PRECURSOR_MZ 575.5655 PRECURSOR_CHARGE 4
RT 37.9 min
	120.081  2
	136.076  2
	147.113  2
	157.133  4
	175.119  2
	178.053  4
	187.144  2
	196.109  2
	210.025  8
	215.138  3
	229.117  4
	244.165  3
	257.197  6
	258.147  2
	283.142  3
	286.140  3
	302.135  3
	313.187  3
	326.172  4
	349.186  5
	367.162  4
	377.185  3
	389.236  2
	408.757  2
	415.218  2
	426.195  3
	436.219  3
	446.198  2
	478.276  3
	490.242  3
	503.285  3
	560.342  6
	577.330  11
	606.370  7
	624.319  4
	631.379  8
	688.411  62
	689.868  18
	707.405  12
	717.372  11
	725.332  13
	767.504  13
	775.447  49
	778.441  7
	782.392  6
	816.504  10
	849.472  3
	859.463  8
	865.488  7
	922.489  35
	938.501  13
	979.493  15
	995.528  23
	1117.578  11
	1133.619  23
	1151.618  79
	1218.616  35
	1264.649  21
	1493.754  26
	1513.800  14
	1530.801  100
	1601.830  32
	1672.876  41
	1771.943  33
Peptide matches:
  LAETLVAAPSKTEEEVKNLEK (almost certain)
Modified residues: none
Calculated monoisotopic mass: 2298.2319 Da
Explained intensity: 36%
Cleavages seen: 12 of 20
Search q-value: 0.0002
From protein: Uncharacterized protein (CHLRE_12g494750v5, A8JDN4)
Species: Chlamydomonas reinhardtii
Fragment assignments: 147.11: y_1 | 157.13: a_2 | 258.15: y_2-H2O | 302.14: int. AET | 313.19: int. PSK | 389.24: y_3 | 415.22: b_4 | 503.29: y_4 | 631.38: y_5 | 717.37: y_12 2+ | 1117.58: y_9 | 1218.62: y_10 | 1513.80: y_13-NH3 | 1530.80: y_13 | 1601.83: y_14 | 1672.88: y_15 | 1771.94: y_16

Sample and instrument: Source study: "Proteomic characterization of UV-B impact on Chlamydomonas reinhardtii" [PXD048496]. The sample was sourced from Chlamydomonas reinhardtii. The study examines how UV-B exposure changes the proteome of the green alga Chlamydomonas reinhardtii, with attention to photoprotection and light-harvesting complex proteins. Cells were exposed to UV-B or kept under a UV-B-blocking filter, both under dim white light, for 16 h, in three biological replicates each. Protein digestion was performed with trypsin. Mass spectrometer used: Q Exactive HF.